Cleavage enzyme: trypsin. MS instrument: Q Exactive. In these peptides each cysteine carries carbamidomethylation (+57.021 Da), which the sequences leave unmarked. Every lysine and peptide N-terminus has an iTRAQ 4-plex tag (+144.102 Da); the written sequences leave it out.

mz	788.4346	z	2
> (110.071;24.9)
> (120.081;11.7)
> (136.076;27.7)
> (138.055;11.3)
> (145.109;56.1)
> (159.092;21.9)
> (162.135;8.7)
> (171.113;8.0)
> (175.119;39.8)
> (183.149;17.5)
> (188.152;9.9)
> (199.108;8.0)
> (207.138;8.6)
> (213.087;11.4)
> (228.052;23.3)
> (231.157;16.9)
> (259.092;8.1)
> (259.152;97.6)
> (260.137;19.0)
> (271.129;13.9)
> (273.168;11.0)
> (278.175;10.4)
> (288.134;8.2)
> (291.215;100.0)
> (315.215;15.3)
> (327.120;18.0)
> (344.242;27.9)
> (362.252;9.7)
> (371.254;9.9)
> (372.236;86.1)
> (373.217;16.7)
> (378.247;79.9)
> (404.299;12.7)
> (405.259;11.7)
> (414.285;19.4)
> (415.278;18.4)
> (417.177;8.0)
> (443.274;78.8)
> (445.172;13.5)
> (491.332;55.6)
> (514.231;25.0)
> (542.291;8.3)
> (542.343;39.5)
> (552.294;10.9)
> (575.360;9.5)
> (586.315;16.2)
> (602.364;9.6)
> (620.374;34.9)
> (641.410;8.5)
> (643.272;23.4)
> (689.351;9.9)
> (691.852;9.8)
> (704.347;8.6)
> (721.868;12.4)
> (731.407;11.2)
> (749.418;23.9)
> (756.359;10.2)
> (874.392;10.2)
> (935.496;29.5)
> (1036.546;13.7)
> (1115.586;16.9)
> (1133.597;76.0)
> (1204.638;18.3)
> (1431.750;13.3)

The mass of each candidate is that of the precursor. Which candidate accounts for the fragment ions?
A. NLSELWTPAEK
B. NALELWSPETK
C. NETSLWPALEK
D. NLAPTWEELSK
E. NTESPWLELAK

Option D. Number of matched b and y ions: 4 for A, 4 for B, 3 for C, 12 for D and 3 for E.

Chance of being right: 99%
Fragment assignments:
* 145.109 = intact tag
* 159.092 = imm(W)
* 171.113 = int. PT-CO
* 199.108 = int. PT
* 231.157 = a1+
* 259.092 = int. EE
* 259.152 = b1+
* 288.134 = int. TW
* 291.215 = y1+
* 344.242 = a2+
* 372.236 = b2+
* 378.247 = y2+
* 415.278 = a3+
* 417.177 = int. TWE
* 443.274 = b3+
* 445.172 = int. WEE
* 491.332 = y3+
* 514.231 = int. PTWE
* 602.364 = y4-H2O+
* 620.374 = y4+
* 643.272 = int. PTWEE
* 731.407 = y5-H2O+
* 749.418 = y5+
* 756.359 = int. PTWEEL
* 935.496 = y6+
* 1036.546 = y7+
* 1115.586 = y8-H2O+
* 1133.597 = y8+
* 1204.638 = y9+